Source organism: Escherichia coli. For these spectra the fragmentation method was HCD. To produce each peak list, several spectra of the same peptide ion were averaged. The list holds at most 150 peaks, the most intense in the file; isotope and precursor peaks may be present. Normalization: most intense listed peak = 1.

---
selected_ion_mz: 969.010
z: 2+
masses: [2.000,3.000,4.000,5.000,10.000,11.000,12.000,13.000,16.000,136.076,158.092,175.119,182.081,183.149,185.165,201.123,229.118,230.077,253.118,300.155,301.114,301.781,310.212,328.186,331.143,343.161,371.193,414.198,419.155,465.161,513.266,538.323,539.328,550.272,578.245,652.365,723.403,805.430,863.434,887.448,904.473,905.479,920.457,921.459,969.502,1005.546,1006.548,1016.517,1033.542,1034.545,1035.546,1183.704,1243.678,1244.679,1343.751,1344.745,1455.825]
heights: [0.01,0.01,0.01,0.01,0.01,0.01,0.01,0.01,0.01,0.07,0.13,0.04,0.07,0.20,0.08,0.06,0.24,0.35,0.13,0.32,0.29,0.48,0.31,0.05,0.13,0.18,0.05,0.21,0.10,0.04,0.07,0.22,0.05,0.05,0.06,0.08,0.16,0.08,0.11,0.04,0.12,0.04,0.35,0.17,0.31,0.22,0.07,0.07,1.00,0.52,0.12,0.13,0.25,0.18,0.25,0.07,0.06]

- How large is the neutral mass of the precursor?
  The expression (m/z − 1.00728) × 2 evaluates to 1936.005 Da.

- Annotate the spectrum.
  y1 +Y 182.081, y2 +A 253.118, y8 904.473, b2 +LD 229.118, b3 +A 300.155, b8 863.434, b9 +G 920.457, b10 +I 1033.542, b12 +PL 1243.678, b14 +VI 1455.825, y4-NH3 465.161, y5-NH3 578.245, y8-NH3 887.448, b10-NH3 1016.517, a2 201.123, a10 1005.546, internal-DN 230.077, internal-DNA 301.114, internal-PLV 310.212, internal-VID 328.186, internal-IDN 343.161, internal-DALA 371.193, internal-IDNA 414.198, internal-PLVID 538.323, internal-PLVIDN 652.365, immonium Y 136.076, internal-PLVID isotope 539.328, y8 isotope 905.479, b9 isotope 921.459, a10 isotope 1006.548, b10 isotope 1034.545, b10 2nd isotope 1035.546, b12 isotope 1244.679

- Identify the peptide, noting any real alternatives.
  LDALANQHGIPLVIDNAY
Posterior probability: 0.99

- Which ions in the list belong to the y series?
  y1, y2 and y8.

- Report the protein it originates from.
  Valine--pyruvate aminotransferase (avtA, P09053), residues 204 to 221.